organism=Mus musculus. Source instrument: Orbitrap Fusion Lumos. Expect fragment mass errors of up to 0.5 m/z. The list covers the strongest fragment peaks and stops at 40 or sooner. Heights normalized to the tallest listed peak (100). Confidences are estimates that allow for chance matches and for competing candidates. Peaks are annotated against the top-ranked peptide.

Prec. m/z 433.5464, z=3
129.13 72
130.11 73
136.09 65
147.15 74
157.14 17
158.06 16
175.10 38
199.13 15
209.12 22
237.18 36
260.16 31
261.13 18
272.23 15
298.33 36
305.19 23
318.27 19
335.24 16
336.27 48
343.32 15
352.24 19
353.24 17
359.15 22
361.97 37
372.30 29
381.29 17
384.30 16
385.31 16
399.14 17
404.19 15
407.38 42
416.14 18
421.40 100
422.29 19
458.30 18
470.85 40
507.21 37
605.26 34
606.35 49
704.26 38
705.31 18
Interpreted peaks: 147.15 -> y1, 260.16 -> y2, 359.15 -> y3, 458.30 -> y4, 298.33 -> y5++, 305.19 -> b2, 361.97 -> b3, 605.26 -> b5, 704.26 -> b6, 421.40 -> b7++, 470.85 -> b8++, 129.13 -> y1-H2O, 372.30 -> b7-H3PO4++, 705.31 -> b6 iso1
First choice: HS[Phospho]GQDVHVVLK
Probability: 0.99
Runners-up: none found
Error: -0.5 ppm; Matched intensity: 45%; Bonds covered: 8 of 10; Source protein: NSFL1 cofactor p47 (Nsfl1c, Q9CZ44); Residues: 175-185; Observed mass: 1297.617 Da